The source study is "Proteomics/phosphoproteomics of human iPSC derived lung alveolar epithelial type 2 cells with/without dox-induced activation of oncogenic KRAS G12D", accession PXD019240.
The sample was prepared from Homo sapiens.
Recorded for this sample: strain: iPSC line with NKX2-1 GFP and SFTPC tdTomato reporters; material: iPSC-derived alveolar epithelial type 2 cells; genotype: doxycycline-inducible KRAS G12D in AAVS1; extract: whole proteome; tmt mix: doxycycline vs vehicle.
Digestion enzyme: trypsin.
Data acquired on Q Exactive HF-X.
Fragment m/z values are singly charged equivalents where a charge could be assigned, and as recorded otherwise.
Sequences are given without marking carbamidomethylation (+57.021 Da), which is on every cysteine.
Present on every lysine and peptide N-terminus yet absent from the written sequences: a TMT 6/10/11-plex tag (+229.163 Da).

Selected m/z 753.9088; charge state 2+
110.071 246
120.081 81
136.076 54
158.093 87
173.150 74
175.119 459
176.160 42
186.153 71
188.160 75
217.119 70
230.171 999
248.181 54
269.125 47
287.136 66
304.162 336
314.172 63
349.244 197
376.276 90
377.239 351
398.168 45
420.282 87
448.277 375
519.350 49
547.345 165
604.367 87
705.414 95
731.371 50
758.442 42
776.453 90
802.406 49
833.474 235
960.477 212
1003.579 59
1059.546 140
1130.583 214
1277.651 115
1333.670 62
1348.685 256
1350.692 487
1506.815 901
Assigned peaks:
- y1 +R, 175.119
- y2 +E, 304.162
- y7, 731.371
- y8 +A, 802.406
- y10 +GT, 960.477
- y11 +V, 1059.546
- y12 +A, 1130.583
- b1 +F, 377.239
- b2 +A, 448.277
- b3 +V, 547.345
- b4 +G, 604.367
- b5 +T, 705.414
- b6 +A, 776.453
- b7 +G, 833.474
- b9 +LG, 1003.579
- y1-NH3, 158.093
- y2-NH3, 287.136
- b6-H2O, 758.442
- a1, 349.244
- a2, 420.282
- a3, 519.350
- parent, 1506.815
- F immonium, 120.081
- cleaved tag, 230.171
Candidates, best first: {"FAVGTAGLGAEER": "high, 99%"}
Elemental formula: C63[13C]4H108N17[15N]O21; Cleavages seen: 10 of 12; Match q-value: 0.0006; Protein: Beta-1,3-galactosyltransferase 6 (B3GALT6, Q96L58); Protein positions: 94-106; Species: Homo sapiens; Measured neutral mass: 1505.803 Da; Residues the ladder does not order: L8-G9, A10-E11